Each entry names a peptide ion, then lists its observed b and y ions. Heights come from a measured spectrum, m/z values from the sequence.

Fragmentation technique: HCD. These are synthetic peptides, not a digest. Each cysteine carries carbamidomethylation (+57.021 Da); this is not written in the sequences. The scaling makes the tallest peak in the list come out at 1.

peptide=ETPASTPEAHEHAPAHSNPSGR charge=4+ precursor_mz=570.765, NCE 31
565.265: I = 1.00 y16^3
684.320: I = 0.73 b7
683.988: I = 0.55 y20^3
627.958: I = 0.48 y18^3
651.637: I = 0.41 y19^3
598.947: I = 0.40 y17^3
847.393: I = 0.35 y16^2
622.279: I = 0.29 b18^3
461.728: I = 0.22 y9^2
734.345: I = 0.21 y14^2
489.899: I = 0.19 y14^3
231.098: I = 0.17 b2
941.433: I = 0.15 y18^2
416.225: I = 0.15 y4
698.827: I = 0.15 y13^2
617.300: I = 0.14 y6
565.776: I = 0.13 y11^2
922.449: I = 0.13 y9
630.297: I = 0.10 y12^2
497.247: I = 0.08 y10^2
584.264: I = 0.07 b17^3
175.119: I = 0.07 y1
319.172: I = 0.04 y3

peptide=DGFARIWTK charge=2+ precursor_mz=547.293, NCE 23
489.780: I = 1.00 y8^2
147.113: I = 0.13 y1
947.473: I = 0.13 b8
248.160: I = 0.12 y2
846.426: I = 0.11 b7
434.240: I = 0.04 y3
461.269: I = 0.04 y7^2
774.462: I = 0.04 y6
474.240: I = 0.03 b8^2
660.346: I = 0.03 b6
320.124: I = 0.03 b3
703.425: I = 0.02 y5
423.716: I = 0.01 b7^2
387.735: I = 0.01 y6^2

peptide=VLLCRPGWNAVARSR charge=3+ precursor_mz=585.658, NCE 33
771.907: I = 1.00 y13^2
213.160: I = 0.82 b2
557.299: I = 0.67 y10^2
828.449: I = 0.39 y14^2
715.365: I = 0.36 y12^2
175.119: I = 0.28 y1
489.289: I = 0.18 y4
642.376: I = 0.16 b5
588.358: I = 0.14 y5
548.790: I = 0.12 b9^2
330.201: I = 0.09 y6^2
659.395: I = 0.09 y6
1096.572: I = 0.08 b9
262.151: I = 0.08 y2
584.308: I = 0.07 b10^2
790.928: I = 0.07 b14^2
635.350: I = 0.07 y11^2
387.222: I = 0.06 y7^2
294.682: I = 0.06 y5^2
747.412: I = 0.06 b13^2
326.244: I = 0.05 b3
508.773: I = 0.05 y9^2
796.450: I = 0.04 b7
1167.609: I = 0.03 b10
480.262: I = 0.03 y8^2
1113.591: I = 0.03 y10
418.252: I = 0.02 y3

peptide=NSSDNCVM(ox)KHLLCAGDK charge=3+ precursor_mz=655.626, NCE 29
882.397: I = 1.00 y15^2
838.881: I = 0.39 y14^2
781.368: I = 0.35 y13^2
202.082: I = 0.35 b2
925.913: I = 0.30 y16^2
663.313: I = 0.25 y6
550.229: I = 0.20 y5
776.397: I = 0.20 y7
147.113: I = 0.16 y1
724.346: I = 0.16 y12^2
913.456: I = 0.15 y8
594.797: I = 0.09 y10^2
457.232: I = 0.07 y8^2
390.198: I = 0.07 y4
909.882: I = 0.07 b16^2
319.161: I = 0.06 y3
651.782: I = 0.04 b11^2
262.140: I = 0.04 y2
1041.551: I = 0.04 y9
708.324: I = 0.03 b12^2
1188.586: I = 0.03 y10
289.114: I = 0.03 b3
1287.655: I = 0.02 y11
388.702: I = 0.02 y7^2

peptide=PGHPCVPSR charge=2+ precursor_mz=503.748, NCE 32
715.356: I = 1.00 y6
292.140: I = 0.28 b3
426.711: I = 0.20 y7^2
358.181: I = 0.12 y6^2
618.303: I = 0.06 y5
455.222: I = 0.06 y8^2
359.204: I = 0.04 y3
175.119: I = 0.03 y1
909.436: I = 0.02 y8

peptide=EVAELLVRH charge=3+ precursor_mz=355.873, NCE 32
524.330: I = 1.00 y4
411.246: I = 0.96 y3
156.077: I = 0.86 y1
637.414: I = 0.83 y5
312.178: I = 0.34 y2
766.457: I = 0.15 y6
262.669: I = 0.14 y4^2
319.211: I = 0.13 y5^2
300.155: I = 0.04 b3
419.251: I = 0.04 y7^2
837.494: I = 0.03 y7

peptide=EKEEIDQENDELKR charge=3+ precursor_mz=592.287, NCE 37
774.410: I = 1.00 y6
175.119: I = 0.94 y1
545.341: I = 0.78 y4
660.367: I = 0.67 y5
416.298: I = 0.59 y3
903.453: I = 0.55 y7
303.214: I = 0.39 y2
1146.539: I = 0.30 y9
387.187: I = 0.26 b3
573.773: I = 0.25 y9^2
1031.512: I = 0.19 y8
258.145: I = 0.18 b2
630.315: I = 0.15 y10^2
387.709: I = 0.14 y6^2
744.341: I = 0.13 b6
330.687: I = 0.10 y5^2
452.230: I = 0.09 y7^2
629.314: I = 0.08 b5
759.358: I = 0.08 y12^2
694.836: I = 0.06 y11^2
1259.623: I = 0.06 y10
208.653: I = 0.04 y3^2
872.400: I = 0.04 b7
273.174: I = 0.03 y4^2
1001.442: I = 0.01 b8
823.405: I = 0.01 y13^2
1115.485: I = 0.01 b9
152.111: I = 0.01 y2^2

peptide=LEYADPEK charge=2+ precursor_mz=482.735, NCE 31
722.336: I = 1.00 y6
373.208: I = 0.76 y3
243.134: I = 0.51 b2
147.113: I = 0.47 y1
559.272: I = 0.29 y5
851.378: I = 0.29 y7
488.235: I = 0.12 y4
406.197: I = 0.07 b3

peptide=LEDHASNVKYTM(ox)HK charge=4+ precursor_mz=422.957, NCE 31
695.318: I = 1.00 y5
147.113: I = 0.57 y1
444.556: I = 0.45 y11^3
532.255: I = 0.37 y4
284.172: I = 0.34 y2
597.800: I = 0.33 y10^2
525.912: I = 0.31 y13^3
823.413: I = 0.26 y6
562.282: I = 0.20 y9^2
431.207: I = 0.20 y3
412.210: I = 0.18 y6^2
767.332: I = 0.18 b7
248.114: I = 0.16 b4^2
243.134: I = 0.16 b2
482.898: I = 0.15 y12^3
348.163: I = 0.14 y5^2
666.330: I = 0.13 y11^2
514.905: I = 0.07 b13^3
495.220: I = 0.07 b4
518.766: I = 0.07 y8^2
308.165: I = 0.06 y7^3

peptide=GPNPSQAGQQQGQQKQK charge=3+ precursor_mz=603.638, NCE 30
716.405: I = 1.00 y6
827.916: I = 0.80 y15^2
579.305: I = 0.63 y10^2
155.081: I = 0.61 b2
614.823: I = 0.40 y11^2
652.305: I = 0.38 b7
844.464: I = 0.37 y7
972.522: I = 0.30 y8
837.385: I = 0.30 b9
581.268: I = 0.29 b6
147.113: I = 0.26 y1
275.171: I = 0.26 y2
403.266: I = 0.25 y3
531.325: I = 0.23 y4
709.326: I = 0.23 b8
358.706: I = 0.18 y6^2
1157.602: I = 0.18 y10
831.901: I = 0.16 b16^2
550.794: I = 0.13 y9^2